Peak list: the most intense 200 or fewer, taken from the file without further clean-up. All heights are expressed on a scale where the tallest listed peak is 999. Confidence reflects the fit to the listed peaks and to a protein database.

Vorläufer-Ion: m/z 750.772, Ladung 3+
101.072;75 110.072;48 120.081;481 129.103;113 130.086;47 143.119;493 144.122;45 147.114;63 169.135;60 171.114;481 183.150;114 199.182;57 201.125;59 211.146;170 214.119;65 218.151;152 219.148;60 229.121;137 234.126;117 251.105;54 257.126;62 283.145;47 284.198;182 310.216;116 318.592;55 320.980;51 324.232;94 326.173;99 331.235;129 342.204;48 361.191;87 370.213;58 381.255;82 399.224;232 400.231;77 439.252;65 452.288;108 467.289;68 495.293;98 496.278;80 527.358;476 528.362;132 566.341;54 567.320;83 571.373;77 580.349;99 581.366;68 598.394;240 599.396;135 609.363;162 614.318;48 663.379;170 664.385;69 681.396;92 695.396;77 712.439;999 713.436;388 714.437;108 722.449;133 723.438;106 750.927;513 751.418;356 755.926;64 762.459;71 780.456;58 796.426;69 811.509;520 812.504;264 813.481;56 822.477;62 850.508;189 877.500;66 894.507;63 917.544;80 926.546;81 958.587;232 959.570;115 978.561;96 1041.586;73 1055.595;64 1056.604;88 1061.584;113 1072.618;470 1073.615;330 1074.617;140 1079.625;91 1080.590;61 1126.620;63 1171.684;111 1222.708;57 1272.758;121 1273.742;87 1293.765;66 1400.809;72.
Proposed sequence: GLLDPILQQTVNFVNAPVLAK
Assignment confidence: high
Mods: none
Calculated monoisotopic mass: 2249.2784 Da
From protein: D-3-phosphoglycerate dehydrogenase (SAMN02745219_03140, A0A1M6LFM6)
Interpreted peaks:
- 101.072: imm Q
- 120.081: imm F
- 129.103: y1-18
- 130.086: y1-17
- 143.119: a2
- 144.122: a2 iso1
- 147.114: y1
- 171.114: b2
- 183.150: int PI-28
- 201.125: y2-17
- 211.146: int PI
- 214.119: int VN
- 218.151: y2
- 229.121: int LD
- 257.126: int QQ
- 284.198: b3
- 310.216: int PVL
- 324.232: int PIL
- 326.173: int LDP
- 331.235: y3
- 342.204: int LLD
- 361.191: int VNF
- 370.213: int LQQ
- 381.255: int APVL
- 399.224: b4
- 400.231: b4 iso1
- 452.288: int PILQ
- 496.278: b5
- 527.358: y5
- 528.362: y5 iso1
- 580.349: int PILQQ
- 581.366: y6-17
- 598.394: y6
- 599.396: y6 iso1
- 609.363: b6
- 681.396: int PILQQT
- 712.439: y7
- 713.436: y7 iso1
- 714.437: y7 iso2
- 722.449: b7
- 755.926: y14-18(2+)
- 811.509: y8
- 850.508: b8
- 917.544: y17-18(2+)
- 926.546: y17(2+)
- 958.587: y9
- 978.561: b9
- 1055.595: y10-17
- 1072.618: y10
- 1073.615: y10 iso1
- 1074.617: y10 iso2
- 1079.625: b10
- 1171.684: y11
- 1400.809: y13

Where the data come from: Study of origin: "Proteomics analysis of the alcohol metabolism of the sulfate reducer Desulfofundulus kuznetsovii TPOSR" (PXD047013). Material from Desulfofundulus sp. TPOSR was analysed. Sample details: strain: TPOSR (DSM 110707); genome: GCF_011393055.1; material: cells; treatment: lactate (20 mM) as electron donor; time: mid-exponential phase. Peptides were produced with trypsin as the protease. Instrument: Orbitrap Exploris 480, HCD.